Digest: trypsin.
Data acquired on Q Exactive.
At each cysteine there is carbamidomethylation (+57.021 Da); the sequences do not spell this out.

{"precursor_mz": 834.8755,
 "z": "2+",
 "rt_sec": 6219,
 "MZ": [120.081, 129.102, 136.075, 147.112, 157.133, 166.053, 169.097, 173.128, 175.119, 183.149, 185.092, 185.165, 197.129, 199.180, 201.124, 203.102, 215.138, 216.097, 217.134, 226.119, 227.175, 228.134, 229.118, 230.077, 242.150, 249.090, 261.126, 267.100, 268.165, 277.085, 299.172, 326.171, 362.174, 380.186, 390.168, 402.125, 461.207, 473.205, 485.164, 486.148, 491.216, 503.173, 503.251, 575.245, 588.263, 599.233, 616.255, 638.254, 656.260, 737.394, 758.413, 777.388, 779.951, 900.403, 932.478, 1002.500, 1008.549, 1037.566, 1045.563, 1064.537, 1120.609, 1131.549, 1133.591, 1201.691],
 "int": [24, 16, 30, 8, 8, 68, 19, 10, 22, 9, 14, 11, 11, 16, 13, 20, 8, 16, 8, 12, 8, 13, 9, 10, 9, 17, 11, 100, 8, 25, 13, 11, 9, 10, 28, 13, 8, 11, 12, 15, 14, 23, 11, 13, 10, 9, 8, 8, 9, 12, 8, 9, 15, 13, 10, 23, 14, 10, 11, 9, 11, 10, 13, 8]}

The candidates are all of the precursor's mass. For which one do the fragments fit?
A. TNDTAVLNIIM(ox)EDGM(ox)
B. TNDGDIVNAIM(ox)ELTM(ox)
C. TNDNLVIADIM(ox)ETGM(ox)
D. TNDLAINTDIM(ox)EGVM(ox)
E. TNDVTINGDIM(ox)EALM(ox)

Answer: B
A count of matched b and y ions gives 2 for A, 8 for B, 2 for C, 2 for D and 2 for E.

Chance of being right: 99%
What each peak is: 166.053 [y1], 203.102 [y2-64], 216.097 [b2], 249.090 [y2-18], 267.100 [y2], 299.172 [int. NAI], 362.174 [y3-18], 380.186 [y3], 390.168 [int. IM(ox)E], 402.125 [int. NDGD], 461.207 [int. AIM(ox)E], 485.164 [b5-18], 486.148 [b5-17], 491.216 [y4-18], 503.173 [b5], 503.251 [int. IM(ox)EL], 588.263 [a6], 599.233 [b6-17], 616.255 [b6], 638.254 [y5-18], 656.260 [y5], 900.403 [b9]